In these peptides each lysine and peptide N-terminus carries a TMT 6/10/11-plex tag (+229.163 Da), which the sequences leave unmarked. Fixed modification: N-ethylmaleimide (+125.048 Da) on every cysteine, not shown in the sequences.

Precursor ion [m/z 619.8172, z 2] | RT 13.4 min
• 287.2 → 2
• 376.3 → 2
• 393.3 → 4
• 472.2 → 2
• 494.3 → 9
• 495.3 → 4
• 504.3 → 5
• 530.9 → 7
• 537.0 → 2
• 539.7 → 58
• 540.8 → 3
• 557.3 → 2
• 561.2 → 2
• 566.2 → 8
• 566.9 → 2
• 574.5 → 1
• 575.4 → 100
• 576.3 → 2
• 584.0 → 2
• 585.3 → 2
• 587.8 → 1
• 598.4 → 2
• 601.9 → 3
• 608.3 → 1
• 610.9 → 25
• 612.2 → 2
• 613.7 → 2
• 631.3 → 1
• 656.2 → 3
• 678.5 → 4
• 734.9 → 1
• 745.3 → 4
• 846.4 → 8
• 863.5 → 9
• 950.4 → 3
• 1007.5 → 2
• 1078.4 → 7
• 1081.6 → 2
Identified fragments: y5 at 376.3; b1 at 393.3; b2 at 494.3; y6 at 504.3; p-H2O++ at 610.9; b4 at 678.5; y9 at 745.3; b6 at 863.5; b7 at 950.4; b8 at 1007.5; b9 at 1078.4
Peptide call: YTPSGQSGAAA 99%
Modifications: only the fixed ones; Formula: C50[13C]4H84N13[15N]O19; Precursor error: +4.6 ppm; Intensity explained: 25%; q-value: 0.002; Protein: Fructose-bisphosphate aldolase A (Aldoa, P05064); Position in protein: 343-353; Taxon: Mus musculus; Specificity: one end was not made by the enzyme

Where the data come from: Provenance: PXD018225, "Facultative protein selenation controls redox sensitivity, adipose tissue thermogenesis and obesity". Sample organism: Mus musculus. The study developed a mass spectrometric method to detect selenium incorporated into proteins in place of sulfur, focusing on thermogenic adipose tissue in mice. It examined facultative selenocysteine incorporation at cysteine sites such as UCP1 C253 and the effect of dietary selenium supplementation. Digestion of the proteins employed trypsin. The peptide ions were fragmented by CID; the mass spectrometer was LTQ Orbitrap Velos. Fragment m/z values are accurate only to about 0.5.